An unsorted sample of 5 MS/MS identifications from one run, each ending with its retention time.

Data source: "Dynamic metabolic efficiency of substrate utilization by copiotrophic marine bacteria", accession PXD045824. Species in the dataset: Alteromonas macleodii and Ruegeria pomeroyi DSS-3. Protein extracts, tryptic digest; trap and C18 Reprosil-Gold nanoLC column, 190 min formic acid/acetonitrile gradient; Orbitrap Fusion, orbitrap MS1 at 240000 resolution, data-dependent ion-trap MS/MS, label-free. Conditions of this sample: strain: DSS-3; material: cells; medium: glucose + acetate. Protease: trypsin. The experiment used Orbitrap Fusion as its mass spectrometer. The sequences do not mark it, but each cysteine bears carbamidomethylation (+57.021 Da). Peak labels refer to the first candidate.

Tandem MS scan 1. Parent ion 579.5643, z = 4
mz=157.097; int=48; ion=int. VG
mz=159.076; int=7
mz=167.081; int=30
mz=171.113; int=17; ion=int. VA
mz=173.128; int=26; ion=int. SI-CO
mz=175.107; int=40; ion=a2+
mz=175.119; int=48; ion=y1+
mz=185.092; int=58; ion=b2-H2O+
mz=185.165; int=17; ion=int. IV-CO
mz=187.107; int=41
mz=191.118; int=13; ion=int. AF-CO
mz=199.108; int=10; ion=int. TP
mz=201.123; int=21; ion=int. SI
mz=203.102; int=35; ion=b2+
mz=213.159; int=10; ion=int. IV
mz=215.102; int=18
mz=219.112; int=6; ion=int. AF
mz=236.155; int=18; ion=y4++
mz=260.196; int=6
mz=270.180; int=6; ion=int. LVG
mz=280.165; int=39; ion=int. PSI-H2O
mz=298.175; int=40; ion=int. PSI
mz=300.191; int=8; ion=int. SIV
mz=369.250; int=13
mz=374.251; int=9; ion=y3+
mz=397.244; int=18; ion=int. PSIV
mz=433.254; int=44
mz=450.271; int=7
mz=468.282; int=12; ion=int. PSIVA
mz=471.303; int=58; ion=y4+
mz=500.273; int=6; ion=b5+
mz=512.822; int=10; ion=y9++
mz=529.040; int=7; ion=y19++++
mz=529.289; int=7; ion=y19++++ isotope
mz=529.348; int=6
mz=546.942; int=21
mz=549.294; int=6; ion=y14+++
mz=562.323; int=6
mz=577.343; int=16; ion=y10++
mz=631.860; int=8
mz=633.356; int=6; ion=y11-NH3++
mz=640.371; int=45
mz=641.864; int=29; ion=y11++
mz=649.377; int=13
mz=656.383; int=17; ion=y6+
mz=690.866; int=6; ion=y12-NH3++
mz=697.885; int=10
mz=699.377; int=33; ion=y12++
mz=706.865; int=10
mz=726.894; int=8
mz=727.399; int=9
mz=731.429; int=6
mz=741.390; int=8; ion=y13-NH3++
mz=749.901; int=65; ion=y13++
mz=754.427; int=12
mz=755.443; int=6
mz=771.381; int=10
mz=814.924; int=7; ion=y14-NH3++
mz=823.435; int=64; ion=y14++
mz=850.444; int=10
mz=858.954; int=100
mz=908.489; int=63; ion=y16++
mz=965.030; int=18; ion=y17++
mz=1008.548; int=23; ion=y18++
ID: TTPSIVAFTDEERLVGQPAKR
ID confidence: 0.99
Other contenders: none
RT (min): 90.3

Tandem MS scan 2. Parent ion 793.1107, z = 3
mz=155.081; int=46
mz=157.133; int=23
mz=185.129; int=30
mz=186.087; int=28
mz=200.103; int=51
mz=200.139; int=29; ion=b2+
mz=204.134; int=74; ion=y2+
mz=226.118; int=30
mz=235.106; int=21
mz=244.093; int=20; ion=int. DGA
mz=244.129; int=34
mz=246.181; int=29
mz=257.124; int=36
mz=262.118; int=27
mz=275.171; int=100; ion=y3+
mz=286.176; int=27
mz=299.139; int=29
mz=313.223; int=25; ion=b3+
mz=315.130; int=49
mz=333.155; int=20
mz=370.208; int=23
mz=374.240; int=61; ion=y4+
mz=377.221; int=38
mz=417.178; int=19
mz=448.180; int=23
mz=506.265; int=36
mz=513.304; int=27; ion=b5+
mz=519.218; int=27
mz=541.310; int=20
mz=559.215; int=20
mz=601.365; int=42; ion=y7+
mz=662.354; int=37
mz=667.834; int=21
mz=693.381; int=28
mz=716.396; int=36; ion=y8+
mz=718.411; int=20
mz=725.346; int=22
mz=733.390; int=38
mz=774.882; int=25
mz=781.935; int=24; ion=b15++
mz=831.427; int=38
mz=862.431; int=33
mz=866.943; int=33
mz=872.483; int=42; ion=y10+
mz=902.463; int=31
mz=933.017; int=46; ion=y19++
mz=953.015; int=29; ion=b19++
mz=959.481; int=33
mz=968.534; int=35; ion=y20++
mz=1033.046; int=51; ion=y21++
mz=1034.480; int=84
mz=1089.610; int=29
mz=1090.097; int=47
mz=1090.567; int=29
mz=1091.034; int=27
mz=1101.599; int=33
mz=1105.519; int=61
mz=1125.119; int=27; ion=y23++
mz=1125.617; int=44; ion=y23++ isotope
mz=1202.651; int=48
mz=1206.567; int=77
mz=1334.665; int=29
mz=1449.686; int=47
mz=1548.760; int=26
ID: KAIEAPLRQIAENAGVDGAVVAGK
ID confidence: 0.99
Other contenders: none
Probably mixed in: GAADFNAALVDKTAGDEAGVEMVK (3+, m/z 793.72): b3+ (200.103), y2+ (246.181), b4+ (315.130), y3+ (377.221), y4+ (506.265), y6+ (662.354), y7+ (733.390), y8+ (862.431), y10+ (1034.480), y11+ (1105.519), y12+ (1206.567), y13+ (1334.665), y14+ (1449.686), y15+ (1548.760)
RT (min): 91.4

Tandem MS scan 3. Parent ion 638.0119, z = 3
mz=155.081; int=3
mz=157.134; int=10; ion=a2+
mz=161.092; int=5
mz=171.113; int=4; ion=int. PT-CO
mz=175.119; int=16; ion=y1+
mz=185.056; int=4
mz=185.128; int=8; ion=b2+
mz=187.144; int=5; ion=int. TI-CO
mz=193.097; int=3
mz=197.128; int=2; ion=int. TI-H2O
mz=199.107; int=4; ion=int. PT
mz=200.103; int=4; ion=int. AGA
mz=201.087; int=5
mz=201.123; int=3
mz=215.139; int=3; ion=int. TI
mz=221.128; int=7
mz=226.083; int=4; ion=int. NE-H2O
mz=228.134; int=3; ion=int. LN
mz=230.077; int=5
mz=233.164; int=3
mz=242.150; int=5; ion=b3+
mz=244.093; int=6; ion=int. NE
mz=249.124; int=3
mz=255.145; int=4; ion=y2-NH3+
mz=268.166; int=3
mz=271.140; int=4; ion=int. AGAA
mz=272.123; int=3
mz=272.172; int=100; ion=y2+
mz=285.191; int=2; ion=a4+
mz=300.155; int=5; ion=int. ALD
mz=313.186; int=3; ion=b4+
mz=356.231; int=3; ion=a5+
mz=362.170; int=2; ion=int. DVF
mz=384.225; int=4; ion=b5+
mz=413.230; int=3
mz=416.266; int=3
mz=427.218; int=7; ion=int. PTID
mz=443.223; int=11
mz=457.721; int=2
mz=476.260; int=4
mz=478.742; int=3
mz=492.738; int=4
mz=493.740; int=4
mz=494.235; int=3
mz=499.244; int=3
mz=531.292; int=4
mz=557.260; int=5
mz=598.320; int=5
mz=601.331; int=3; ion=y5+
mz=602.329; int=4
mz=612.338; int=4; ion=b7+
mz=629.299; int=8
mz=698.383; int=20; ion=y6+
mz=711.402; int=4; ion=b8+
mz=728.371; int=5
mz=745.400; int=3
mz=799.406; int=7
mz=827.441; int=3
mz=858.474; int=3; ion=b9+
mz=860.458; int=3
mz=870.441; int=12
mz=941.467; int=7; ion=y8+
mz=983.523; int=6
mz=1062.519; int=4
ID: IAGAALDVFLNEPTIDPR
ID confidence: 0.99
Other contenders: none
RT (min): 118.1

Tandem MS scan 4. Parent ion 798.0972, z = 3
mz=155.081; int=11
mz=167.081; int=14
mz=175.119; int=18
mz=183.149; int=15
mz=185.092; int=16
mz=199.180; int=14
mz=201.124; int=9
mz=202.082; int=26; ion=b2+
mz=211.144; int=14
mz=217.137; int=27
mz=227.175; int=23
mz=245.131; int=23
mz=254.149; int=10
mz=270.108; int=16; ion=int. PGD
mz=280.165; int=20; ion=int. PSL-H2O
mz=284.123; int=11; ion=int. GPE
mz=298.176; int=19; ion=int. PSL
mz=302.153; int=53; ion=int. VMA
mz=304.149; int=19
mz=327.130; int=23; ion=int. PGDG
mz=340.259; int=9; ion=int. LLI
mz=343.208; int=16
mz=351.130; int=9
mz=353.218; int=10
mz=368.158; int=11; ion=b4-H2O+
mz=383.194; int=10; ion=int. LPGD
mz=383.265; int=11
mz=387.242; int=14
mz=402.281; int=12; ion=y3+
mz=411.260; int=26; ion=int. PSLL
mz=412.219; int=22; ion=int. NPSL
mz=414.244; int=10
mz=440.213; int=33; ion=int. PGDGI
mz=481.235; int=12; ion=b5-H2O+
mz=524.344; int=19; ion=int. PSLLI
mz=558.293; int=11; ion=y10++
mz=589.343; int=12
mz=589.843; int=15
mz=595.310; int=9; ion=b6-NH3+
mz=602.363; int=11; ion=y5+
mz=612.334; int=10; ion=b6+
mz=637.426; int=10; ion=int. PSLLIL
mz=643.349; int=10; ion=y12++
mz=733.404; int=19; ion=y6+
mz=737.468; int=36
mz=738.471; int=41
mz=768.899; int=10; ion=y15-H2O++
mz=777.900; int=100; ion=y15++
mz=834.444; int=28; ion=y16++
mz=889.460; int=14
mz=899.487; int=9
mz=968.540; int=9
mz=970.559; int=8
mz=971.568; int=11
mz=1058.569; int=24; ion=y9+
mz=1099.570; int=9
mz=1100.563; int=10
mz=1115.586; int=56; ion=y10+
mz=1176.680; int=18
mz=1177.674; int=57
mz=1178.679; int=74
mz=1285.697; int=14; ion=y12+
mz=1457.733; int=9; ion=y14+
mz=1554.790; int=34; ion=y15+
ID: SNPSLLILPGDGIGPEVMAEVRK
ID confidence: 0.90
Other contenders: none
RT (min): 118.5

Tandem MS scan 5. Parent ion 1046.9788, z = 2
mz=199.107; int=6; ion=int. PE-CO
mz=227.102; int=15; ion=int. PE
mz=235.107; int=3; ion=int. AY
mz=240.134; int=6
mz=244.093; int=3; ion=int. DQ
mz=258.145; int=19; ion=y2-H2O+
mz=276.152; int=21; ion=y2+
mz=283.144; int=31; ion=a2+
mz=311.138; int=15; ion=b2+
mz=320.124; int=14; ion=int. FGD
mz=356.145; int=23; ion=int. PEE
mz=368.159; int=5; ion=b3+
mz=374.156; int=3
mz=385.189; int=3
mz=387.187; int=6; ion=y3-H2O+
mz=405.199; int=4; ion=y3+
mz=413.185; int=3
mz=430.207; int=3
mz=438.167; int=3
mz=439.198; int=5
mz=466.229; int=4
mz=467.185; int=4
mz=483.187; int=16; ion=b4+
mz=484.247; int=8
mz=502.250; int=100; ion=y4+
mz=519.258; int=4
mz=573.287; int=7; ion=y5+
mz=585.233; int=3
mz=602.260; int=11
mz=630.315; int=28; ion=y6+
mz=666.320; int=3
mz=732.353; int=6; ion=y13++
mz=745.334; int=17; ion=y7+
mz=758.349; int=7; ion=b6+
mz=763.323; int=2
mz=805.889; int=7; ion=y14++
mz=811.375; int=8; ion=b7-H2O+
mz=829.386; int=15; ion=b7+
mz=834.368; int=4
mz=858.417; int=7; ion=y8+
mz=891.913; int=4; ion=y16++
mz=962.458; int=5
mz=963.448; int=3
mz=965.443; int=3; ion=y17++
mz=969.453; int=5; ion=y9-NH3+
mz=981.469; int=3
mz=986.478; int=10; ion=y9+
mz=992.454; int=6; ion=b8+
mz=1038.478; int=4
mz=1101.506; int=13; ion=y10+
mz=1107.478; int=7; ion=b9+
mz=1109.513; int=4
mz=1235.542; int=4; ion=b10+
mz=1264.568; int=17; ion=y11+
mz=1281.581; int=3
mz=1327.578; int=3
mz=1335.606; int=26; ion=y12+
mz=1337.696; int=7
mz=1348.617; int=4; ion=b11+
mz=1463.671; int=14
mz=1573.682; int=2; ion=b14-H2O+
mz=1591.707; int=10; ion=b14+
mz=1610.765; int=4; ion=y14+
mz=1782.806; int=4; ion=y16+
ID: YFGDFKAYDQIDGAPEEK
ID confidence: 0.99
Other contenders: none
RT (min): 90.1